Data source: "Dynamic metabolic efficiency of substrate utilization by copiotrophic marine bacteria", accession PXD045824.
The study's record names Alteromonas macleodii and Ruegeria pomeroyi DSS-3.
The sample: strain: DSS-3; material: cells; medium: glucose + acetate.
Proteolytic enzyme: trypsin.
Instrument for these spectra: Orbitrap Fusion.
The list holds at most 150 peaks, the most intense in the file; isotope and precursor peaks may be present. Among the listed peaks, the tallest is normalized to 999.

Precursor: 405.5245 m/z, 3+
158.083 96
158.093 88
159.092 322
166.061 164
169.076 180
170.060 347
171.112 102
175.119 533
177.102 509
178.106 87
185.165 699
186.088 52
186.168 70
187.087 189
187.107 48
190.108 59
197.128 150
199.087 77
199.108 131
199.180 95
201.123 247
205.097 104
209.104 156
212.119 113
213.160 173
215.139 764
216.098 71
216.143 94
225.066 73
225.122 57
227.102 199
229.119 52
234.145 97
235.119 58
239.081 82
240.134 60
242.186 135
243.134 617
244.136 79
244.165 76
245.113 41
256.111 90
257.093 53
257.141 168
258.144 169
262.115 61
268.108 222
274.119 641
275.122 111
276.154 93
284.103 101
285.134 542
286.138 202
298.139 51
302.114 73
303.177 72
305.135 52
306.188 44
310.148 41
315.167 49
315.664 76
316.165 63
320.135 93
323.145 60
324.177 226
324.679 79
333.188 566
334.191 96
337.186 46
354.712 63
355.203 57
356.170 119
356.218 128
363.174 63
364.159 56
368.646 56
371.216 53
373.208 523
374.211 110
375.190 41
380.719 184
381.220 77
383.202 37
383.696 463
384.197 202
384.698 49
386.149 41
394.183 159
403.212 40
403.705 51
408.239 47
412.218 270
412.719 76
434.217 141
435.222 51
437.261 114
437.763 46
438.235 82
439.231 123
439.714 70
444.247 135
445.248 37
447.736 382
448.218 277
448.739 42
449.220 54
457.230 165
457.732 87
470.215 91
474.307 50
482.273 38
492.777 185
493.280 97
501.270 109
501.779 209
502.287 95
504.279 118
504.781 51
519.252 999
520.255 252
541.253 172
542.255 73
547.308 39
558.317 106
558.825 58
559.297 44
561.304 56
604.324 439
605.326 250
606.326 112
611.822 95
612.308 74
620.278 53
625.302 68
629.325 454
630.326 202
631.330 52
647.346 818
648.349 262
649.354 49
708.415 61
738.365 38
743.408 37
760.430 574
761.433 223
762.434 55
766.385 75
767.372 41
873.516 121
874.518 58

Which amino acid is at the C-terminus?
That is lysine (K).

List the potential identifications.
- DWFHANAPEK, probability 0.99

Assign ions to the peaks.
159.092 is imm. W, 187.107 is y3(2+), 258.144 is y2-H2O, 274.119 is a2, 275.122 is a2+i, 276.154 is y2, 284.103 is b2-H2O, 298.139 is int. APE, 302.114 is b2, 315.167 is y6(2+), 320.135 is b5-H2O(2+), 323.145 is int. HAN, 356.170 is int. FHA, 373.208 is y3, 374.211 is y3+i, 383.696 is y7(2+), 384.197 is y7(2+)+i, 384.698 is y7(2+)+2i, 394.183 is int. HANA, 444.247 is y4, 445.248 is y4+i, 457.230 is y8(2+), 457.732 is y8(2+)+i, 470.215 is int. FHAN, 542.255 is int. WFHA, 629.325 is y6, 630.326 is y6+i, 631.330 is y6+2i, 766.385 is y7
Likely interfering peptide: VLEILKADSAR (3+, m/z 405.57): 175.119 is y1, 213.160 is b2, 333.188 is y3, 448.218 is y4, 519.252 is y5, 647.346 is y6, 760.430 is y7, 873.516 is y8